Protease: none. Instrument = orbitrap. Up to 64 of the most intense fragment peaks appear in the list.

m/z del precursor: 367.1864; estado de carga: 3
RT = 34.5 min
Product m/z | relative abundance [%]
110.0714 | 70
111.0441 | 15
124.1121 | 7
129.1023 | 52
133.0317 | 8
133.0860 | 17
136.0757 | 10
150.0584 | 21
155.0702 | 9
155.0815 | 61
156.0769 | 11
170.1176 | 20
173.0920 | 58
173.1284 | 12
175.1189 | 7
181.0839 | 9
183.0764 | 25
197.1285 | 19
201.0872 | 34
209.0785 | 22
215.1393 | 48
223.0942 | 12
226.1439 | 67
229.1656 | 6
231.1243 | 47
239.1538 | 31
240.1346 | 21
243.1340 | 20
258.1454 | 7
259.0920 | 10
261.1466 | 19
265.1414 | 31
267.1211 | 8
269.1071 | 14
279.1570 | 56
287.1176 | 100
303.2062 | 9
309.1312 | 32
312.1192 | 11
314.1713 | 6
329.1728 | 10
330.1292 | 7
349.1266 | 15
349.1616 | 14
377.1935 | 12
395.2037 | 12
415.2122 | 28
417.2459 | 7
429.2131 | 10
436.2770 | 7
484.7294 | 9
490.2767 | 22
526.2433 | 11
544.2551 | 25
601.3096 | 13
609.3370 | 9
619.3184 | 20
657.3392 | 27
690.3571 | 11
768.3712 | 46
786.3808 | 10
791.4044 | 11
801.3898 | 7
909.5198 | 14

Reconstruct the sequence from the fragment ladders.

With m/z 367.1864 and charge 3+, the precursor has a neutral mass of 1098.537 Da.

y series, C-terminal end first, starting from the mass of water plus a proton (19.018):
y1 150.0584: +131.0406 = M
y2 287.1176: +137.0592 = H
y3 415.2122: +128.0946 = K
y4 544.2551: +129.0429 = E
y5 657.3392: +113.0841 = L/I
y6 786.3808: +129.0416 = E
Last y -> MH+ (whole peptide): 313.16 = a gap, left open

The b-ion series, read from the N-terminus, with a start of 1.007 (one proton):
b2 243.1340: +242.1267 = a gap that fits E + L/I, or K + N (order open)
b3 314.1713: +71.0373 = A

Partial sequence: <242.1267>AELEKHM. I and L are not distinguished.

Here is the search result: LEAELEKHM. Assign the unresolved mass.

The gap of 242.1267 is LE, calculated 242.127.
The peptide's calculated mass is 1098.538 Da.

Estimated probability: 99%
Peak labels:
| m/z | ion |
|---|---|
| 150.0584 | y1 +M |
| 287.1176 | y2 +H |
| 415.2122 | y3 +K |
| 544.2551 | y4 +E |
| 657.3392 | y5 +L |
| 329.1728 | y5++ |
| 786.3808 | y6 +E |
| 429.2131 | y7++ +A |
| 243.1340 | b2 +LE |
| 314.1713 | b3 +A |
| 269.1071 | y2-H2O |
| 526.2433 | y4-H2O |
| 768.3712 | y6-H2O |
| 484.7294 | y8-H2O++ |
| 215.1393 | a2 |
| 312.1192 | int. EAE-H2O |
| 330.1292 | int. EAE |
| 377.1935 | int. EKH-H2O |
| 395.2037 | int. EKH |
| 110.0714 | Imm-H |